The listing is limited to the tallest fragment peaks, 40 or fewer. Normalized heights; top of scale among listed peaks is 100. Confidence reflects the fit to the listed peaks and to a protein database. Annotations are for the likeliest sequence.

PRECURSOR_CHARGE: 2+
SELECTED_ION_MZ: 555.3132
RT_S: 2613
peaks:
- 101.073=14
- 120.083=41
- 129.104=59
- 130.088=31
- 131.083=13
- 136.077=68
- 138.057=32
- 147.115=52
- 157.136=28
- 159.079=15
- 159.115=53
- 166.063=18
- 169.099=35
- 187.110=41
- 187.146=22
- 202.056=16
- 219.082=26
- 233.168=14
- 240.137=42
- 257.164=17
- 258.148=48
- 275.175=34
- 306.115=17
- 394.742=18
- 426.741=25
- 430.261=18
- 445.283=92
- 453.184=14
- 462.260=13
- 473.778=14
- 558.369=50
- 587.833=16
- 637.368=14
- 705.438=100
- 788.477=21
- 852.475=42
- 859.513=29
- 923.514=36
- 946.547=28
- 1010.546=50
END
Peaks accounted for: 147.115 y(1) +K, 275.175 y(2) +Q, 445.283 y(4) +GI, 558.369 y(5) +I, 705.438 y(6) +F, 852.475 y(7) +M[Oxidation], 426.741 y(7)++, 923.514 y(8) +A, 462.260 y(8)++, 1010.546 y(9) +S, 187.110 b(2) +VS, 258.148 b(3) +A, 129.104 y(1)-H2O, 130.088 y(1)-NH3, 257.164 y(2)-H2O, 788.477 y(7)-CH4SO, 394.742 y(7)-CH4SO++, 859.513 y(8)-CH4SO, 430.261 y(8)-CH4SO++, 946.547 y(9)-CH4SO, 169.099 b(2)-H2O, 240.137 b(3)-H2O, 159.115 a(2), 131.083 internal SA-CO, 159.079 internal SA, 219.082 internal AM[Oxidation], 306.115 internal SAM[Oxidation], 453.184 internal SAM[Oxidation]F, 101.073 imm. Q, 120.083 imm. F
Likeliest peptide: VSAM[Oxidation]FIGIQK, probability 99%
PTMs: oxidation on M4 | Mass error: +15.1 ppm | Explained intensity: 82% | Cleavages seen: 8 of 9 | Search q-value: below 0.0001 | Neutral mass: 1108.612 Da | Order taken from the database: G7-I8

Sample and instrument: Conditions of this sample: material: bacterial cells; medium: meat simulation medium; time: exponential growth phase. Peptides were generated by digestion with trypsin. Instrument used: Q Exactive HF-X. Fragmentation used: HCD.